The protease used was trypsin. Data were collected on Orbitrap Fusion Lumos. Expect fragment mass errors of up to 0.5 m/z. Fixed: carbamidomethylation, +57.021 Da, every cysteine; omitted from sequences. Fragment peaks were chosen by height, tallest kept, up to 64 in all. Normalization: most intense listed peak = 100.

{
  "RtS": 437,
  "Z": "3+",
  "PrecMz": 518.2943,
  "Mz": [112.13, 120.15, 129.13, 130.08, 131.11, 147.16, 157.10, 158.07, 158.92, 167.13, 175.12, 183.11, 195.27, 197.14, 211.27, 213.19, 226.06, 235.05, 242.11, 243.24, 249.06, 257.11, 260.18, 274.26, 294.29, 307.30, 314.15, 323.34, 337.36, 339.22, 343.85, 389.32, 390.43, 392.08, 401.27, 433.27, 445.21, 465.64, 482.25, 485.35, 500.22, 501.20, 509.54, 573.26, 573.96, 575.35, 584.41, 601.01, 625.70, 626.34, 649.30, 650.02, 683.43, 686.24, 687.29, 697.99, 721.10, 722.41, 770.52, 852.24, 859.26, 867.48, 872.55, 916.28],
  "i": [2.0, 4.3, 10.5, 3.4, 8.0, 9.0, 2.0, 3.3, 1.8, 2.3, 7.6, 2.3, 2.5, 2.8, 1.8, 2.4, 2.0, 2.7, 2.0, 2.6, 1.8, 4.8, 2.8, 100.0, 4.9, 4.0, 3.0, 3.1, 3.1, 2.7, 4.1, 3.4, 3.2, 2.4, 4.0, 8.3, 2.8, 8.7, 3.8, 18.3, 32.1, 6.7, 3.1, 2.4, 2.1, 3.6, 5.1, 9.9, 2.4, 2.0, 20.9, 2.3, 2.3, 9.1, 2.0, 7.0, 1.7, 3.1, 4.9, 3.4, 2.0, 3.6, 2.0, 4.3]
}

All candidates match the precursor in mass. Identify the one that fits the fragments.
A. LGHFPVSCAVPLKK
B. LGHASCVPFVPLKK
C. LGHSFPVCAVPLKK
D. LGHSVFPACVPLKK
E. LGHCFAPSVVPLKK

E. b and y ions matched to peaks: 5 for A, 5 for B, 4 for C, 4 for D and 11 for E.

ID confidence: 99%
Interpreted peaks: 120.15 F immonium | 129.13 y1-H2O | 147.16 y1 | 485.35 y4 | 584.41 y5 | 686.24 b6 | 687.29 b6 M+1 | 770.52 y7 | 867.48 y8